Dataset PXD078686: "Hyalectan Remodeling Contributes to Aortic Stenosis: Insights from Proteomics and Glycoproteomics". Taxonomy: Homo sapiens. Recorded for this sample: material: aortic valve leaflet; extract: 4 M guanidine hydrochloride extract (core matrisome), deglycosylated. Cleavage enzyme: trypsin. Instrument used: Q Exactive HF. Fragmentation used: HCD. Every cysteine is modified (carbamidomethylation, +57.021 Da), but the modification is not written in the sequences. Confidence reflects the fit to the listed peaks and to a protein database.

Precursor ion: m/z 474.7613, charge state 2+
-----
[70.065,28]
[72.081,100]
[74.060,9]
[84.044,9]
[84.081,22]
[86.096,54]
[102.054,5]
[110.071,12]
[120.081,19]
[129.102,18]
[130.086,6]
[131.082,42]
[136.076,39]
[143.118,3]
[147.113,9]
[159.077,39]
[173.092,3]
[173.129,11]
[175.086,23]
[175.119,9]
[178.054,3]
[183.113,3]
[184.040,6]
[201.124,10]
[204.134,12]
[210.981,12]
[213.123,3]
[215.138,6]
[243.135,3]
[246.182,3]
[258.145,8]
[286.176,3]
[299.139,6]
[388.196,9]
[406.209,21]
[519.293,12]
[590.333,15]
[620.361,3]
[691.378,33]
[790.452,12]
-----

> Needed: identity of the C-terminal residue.
It is lysine (K).

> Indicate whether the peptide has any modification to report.
No, there is none to report.

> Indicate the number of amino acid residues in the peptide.
Residues: 8.

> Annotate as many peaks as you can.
{"72.081": "imm(V)", "74.060": "a_1", "84.044": "imm(Q-17)", "84.081": "imm(K-17)", "86.096": "imm(L/I)", "129.102": "y_1-18", "130.086": "y_1-17", "147.113": "y_1", "215.138": "b_2", "246.182": "y_2", "388.196": "y_3-18", "406.209": "y_3", "519.293": "y_4"}

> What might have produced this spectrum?
#1 TISQLCVK [confident, 99%]

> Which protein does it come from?
Activin receptor type-1C (ACVR1C, Q8NER5), residues 481 to 488.

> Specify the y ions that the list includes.
y1, y2, y3 and y4.

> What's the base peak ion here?
The annotation at m/z 72.081 is imm(V), which stands for the immonium ion of valine.

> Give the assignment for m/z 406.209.
The ion y_3 gives the peak at m/z 406.209; it corresponds to the last 3 residues (CVK), charge 1+.